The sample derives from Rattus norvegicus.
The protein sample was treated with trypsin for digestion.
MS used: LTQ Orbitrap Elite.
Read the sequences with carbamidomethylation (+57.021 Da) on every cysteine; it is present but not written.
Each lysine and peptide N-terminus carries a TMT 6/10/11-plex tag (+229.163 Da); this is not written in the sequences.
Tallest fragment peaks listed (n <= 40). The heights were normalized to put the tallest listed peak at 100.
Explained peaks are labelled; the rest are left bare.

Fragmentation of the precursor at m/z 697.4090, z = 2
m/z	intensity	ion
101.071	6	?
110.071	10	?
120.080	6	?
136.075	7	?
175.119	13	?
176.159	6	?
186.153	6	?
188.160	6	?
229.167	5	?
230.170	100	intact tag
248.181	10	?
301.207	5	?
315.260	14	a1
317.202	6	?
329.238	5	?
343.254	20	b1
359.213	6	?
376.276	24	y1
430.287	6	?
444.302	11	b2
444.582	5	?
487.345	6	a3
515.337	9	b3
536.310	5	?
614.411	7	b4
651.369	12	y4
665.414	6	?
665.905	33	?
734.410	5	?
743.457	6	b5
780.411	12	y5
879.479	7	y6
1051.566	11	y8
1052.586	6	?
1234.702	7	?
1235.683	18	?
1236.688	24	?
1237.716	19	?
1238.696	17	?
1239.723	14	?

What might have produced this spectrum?
- LTAVEGSMK | 99%

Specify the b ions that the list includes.
b1, b2, b3, b4 and b5.

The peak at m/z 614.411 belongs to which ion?
m/z 614.411 = b4; the first 4 residues (LTAV), charge 1+.

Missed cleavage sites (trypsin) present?
Zero missed sites.